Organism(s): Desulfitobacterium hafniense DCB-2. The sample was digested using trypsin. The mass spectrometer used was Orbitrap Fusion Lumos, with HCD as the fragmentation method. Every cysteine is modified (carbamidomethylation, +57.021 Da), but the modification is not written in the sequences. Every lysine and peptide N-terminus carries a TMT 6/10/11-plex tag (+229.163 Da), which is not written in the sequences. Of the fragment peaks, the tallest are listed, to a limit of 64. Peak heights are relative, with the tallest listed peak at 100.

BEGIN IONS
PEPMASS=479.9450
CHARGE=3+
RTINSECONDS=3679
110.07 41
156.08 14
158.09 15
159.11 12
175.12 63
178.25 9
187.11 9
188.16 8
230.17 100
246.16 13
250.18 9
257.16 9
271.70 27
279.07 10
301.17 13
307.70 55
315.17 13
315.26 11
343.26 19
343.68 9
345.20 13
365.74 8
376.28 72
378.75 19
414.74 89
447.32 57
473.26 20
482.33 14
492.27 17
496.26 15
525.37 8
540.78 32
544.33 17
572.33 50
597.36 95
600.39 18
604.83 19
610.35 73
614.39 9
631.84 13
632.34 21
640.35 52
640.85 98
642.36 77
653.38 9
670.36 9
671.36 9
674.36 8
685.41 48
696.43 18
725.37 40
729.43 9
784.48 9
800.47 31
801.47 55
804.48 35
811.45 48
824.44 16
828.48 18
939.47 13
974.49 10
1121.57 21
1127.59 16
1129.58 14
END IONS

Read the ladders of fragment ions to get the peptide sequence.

The 3+ precursor at m/z 479.9450 corresponds to a neutral mass of 1436.813 Da.

y series, read from the C-terminus, beginning at water plus a proton (19.018):
y1 376.28: +357.26 = K(+229.16)
y2 447.32: +71.04 = A
y3 610.35: +163.03 = M(+31.99)
y4 725.37: +115.02 = D
y5 824.44: +99.07 = V
y6 939.47: +115.03 = D
Subtracting the last y ion from MH+: 498.35 = perhaps L/I + R, after taking off the terminal +229.16 (order unknown)

Series: b; read from: N-terminus; start: a proton (1.007):
b1 343.26: +342.25 = L/I with the terminal +229.16
b3 614.39: +271.13 = perhaps D + R (order unknown)
b5 828.48: +214.09 = perhaps D + V (order unknown)
Mass difference, last b ion to MH+ minus H2O: 591.33 = a gap, left open

Across the two ladders, b 343.26 to the complement of y 939.47: 156.10 = R

It matches IRDVDM[Dioxidation]AK, which is 1436.806 Da by calculation. The masses do not tell L from I, so that choice is not read from the ladders.

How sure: 90%
Labelled peaks:
230.17,whole tag
250.18,b2++
307.70,b3++
315.26,a1+
343.26,b1+
376.28,y1+
414.74,b5++
447.32,y2+
482.33,b2-NH3+
496.26,b6++
597.36,b3-NH3+
610.35,y3+
614.39,b3+
696.43,b4-NH3+
725.37,y4+
811.45,b5-NH3+
824.44,y5+
828.48,b5+
939.47,y6+
974.49,b6-NH3+